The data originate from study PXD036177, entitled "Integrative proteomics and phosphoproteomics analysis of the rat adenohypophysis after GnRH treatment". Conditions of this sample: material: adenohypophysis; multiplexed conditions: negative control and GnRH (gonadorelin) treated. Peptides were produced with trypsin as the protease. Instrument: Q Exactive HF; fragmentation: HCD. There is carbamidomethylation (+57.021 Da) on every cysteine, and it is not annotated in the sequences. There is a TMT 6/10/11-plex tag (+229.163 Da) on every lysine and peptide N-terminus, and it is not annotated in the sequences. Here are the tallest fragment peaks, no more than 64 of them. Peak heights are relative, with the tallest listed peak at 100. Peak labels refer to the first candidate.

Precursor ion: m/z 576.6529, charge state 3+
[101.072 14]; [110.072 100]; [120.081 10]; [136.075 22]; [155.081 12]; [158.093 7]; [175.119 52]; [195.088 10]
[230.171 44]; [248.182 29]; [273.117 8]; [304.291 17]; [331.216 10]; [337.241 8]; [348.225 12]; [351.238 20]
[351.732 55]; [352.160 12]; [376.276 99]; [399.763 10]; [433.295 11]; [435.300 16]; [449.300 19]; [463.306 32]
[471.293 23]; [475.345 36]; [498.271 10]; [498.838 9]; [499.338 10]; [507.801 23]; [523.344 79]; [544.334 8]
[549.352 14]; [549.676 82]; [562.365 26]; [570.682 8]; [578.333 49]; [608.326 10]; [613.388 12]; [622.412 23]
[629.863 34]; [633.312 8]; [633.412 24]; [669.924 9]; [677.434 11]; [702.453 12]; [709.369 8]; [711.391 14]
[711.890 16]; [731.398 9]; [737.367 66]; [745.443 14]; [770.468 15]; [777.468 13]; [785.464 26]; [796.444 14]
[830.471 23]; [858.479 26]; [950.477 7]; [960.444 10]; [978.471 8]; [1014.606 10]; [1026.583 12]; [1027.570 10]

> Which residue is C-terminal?
Lysine, i.e. K.

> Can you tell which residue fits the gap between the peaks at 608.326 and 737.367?
It works out to 129.041, which fits glutamate (E) (residue mass 129.043).

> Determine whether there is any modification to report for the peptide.
No modifications to list.

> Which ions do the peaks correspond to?
376.276 (y1 +K) | 523.344 (y2 +F) | 622.412 (y3 +V) | 331.216 (b1 +T) | 608.326 (b3 +YN) | 737.367 (b4 +E) | 978.471 (b7 +PGS) | 709.369 (a4) | 950.477 (a7) | 273.117 (internal-GSQ) | 101.072 (imm. Q) | 120.081 (imm. F) | 136.075 (imm. Y) | 230.171 (tag ion)

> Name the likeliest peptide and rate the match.
1. TYNEPGSQVFK [near certain, 99%]